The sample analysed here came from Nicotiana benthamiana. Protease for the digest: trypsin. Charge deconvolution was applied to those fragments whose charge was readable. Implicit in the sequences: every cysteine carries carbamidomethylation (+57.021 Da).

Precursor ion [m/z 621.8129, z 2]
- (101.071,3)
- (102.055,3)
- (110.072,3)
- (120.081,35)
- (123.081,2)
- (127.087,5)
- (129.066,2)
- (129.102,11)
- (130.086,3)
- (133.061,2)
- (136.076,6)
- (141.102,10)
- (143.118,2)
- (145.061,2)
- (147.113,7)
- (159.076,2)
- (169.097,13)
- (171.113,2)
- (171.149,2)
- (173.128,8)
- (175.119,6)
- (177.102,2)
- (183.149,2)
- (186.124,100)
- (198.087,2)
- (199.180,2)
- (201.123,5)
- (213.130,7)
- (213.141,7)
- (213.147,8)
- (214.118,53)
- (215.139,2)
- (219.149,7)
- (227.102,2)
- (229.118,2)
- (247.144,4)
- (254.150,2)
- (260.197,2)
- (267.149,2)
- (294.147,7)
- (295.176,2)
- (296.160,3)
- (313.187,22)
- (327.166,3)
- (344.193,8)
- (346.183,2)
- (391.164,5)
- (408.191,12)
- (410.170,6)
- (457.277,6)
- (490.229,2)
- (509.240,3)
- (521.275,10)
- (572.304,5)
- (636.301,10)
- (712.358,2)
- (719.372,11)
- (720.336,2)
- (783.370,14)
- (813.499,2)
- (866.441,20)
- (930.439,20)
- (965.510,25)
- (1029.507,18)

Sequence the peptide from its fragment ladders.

The 2+ precursor ion, m/z 621.8129, has neutral mass 1241.611 Da.

y ions, from the C-terminus, starting at water plus a proton (19.018):
y1 147.113: +128.095 = K
y2 294.147: +147.034 = M(+15.99)
y3 408.191: +114.044 = N
y4 521.275: +113.084 = L/I
y5 636.301: +115.026 = D
y6 783.370: +147.069 = F
y7 930.439: +147.069 = F
y8 1029.507: +99.068 = V
Delta (MH+ - last y): 213.11 = perhaps G + R, or N + V (order unknown)

b-ion ladder, read starting at the N-terminus, from a single proton (1.007):
b2 214.118: +213.111 = perhaps G + R, or N + V (order unknown)
b3 313.187: +99.069 = V

From these steps alone: [213.111 Da]VFFDLNM(ox)K. I and L are not distinguished.

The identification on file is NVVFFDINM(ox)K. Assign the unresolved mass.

213.111: NV, 213.111 by calculation
Whole peptide: calculated 1241.611 Da, measured 1241.611.

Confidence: firm, 99%
Peak assignments: 147.113 is y1, 294.147 is y2, 408.191 is y3, 521.275 is y4, 636.301 is y5, 783.370 is y6, 930.439 is y7, 1029.507 is y8, 214.118 is b2, 313.187 is b3, 129.102 is y1-H2O, 130.086 is y1-NH3, 344.193 is y3-CH4SO, 391.164 is y3-NH3, 457.277 is y4-CH4SO, 572.304 is y5-CH4SO, 719.372 is y6-CH4SO, 866.441 is y7-CH4SO, 965.510 is y8-CH4SO, 295.176 is b3-H2O, 296.160 is b3-NH3, 186.124 is a2, 201.123 is int DI-CO, 219.149 is int VF-CO, 229.118 is int DI, 247.144 is int VF, 410.170 is int FFD, 490.229 is int FDIN, 509.240 is int VFFD, 120.081 is F immonium